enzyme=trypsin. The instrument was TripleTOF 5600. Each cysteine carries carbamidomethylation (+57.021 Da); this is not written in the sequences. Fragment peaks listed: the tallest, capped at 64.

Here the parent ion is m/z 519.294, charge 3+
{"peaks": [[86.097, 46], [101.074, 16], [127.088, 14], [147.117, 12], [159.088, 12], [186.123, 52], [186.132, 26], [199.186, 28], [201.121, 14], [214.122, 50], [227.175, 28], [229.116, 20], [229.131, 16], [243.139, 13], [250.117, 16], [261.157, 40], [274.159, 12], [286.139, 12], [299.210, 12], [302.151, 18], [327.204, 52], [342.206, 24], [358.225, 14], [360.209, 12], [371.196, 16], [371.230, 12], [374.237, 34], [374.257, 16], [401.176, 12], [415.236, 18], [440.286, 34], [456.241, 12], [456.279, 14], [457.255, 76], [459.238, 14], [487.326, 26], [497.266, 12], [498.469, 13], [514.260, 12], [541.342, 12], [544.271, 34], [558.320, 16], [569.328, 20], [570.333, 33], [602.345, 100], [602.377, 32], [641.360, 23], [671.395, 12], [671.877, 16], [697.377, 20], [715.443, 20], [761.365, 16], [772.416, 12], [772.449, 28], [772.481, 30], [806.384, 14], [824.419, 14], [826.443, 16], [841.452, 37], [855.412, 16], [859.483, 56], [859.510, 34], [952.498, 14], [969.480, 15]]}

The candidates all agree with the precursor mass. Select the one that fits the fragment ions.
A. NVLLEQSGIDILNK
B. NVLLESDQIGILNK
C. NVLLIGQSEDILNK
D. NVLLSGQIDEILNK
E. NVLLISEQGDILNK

Select A (NVLLEQSGIDILNK).

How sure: 99%
Peak labels: {"261.157": "y2", "374.237": "y3", "487.326": "y4", "602.345": "y5", "715.443": "y6", "358.225": "y6^2", "772.449": "y7", "859.483": "y8", "671.877": "y12^2", "214.122": "b2", "327.204": "b3", "440.286": "b4", "569.328": "b5", "697.377": "b6", "841.452": "b8", "824.419": "b8-NH3", "186.123": "a2", "299.210": "a3", "201.121": "int ID-CO", "227.175": "int LL", "229.116": "int ID", "286.139": "int GID", "456.241": "int DILN", "86.097": "Imm-L/I"}